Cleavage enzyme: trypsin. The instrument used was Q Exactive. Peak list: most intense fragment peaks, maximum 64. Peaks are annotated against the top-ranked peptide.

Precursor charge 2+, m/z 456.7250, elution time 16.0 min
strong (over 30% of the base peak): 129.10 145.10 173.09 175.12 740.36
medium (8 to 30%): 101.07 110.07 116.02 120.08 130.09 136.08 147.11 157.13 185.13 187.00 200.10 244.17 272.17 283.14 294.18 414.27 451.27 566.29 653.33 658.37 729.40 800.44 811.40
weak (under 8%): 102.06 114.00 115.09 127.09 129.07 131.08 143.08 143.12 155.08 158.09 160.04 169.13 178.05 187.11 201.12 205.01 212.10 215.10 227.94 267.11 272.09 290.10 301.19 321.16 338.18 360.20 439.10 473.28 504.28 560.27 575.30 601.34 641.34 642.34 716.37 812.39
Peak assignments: 175.12 y1 +R, 338.18 y2 +Y, 451.27 y3 +L, 566.29 y4 +D, 653.33 y5 +S, 740.36 y6 +S, 811.40 y7 +A, 173.09 b2 +TA, 158.09 y1-17, 321.16 y2-17, 155.08 b2-18, 145.10 a2, 272.09 int(SSD-18), 290.10 int(SSD), 136.08 Y immonium
Possible peptides:
  TASSDLYR 0.99
Modifications: none; Molecular formula: C38H61N11O15; Matched intensity: 45%; Cleavages seen: 7 of 7; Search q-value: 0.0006; Residues whose order the peaks leave open: none